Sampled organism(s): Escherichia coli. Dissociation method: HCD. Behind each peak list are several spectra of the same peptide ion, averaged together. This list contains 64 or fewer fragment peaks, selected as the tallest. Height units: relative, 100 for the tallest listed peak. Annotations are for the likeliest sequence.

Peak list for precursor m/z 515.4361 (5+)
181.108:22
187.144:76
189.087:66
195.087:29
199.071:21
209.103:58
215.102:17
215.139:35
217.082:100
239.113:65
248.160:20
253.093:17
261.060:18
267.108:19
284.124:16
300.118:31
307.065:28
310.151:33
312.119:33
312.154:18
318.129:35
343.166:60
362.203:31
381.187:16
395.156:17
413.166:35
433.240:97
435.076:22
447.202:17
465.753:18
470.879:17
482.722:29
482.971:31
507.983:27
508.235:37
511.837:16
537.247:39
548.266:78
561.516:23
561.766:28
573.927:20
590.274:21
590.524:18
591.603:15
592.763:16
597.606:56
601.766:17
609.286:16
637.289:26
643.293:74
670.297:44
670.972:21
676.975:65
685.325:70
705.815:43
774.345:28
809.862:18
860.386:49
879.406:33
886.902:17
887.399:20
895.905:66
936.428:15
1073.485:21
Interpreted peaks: 248.160 -> y2 | 300.118 -> internal-TDT-18 | 310.151 -> internal-THA | 318.129 -> internal-TDT | 343.166 -> y7^2 | 362.203 -> y4 | 381.187 -> internal-HATA | 433.240 -> y5 | 447.202 -> b8-18^2 | 511.837 -> precursor-18^5 | 548.266 -> y6 | 637.289 -> b12-18^2 | 685.325 -> y7 | 879.406 -> y9
Putative IDs:
1. (+100.02)-ATDTLTHATAHAHEHGHHDAGGTK [0.90]
Modifications: succinylation on the N-terminus | Molecular formula: C106H157N37O39 | Theoretical neutral mass: 2572.1439 Da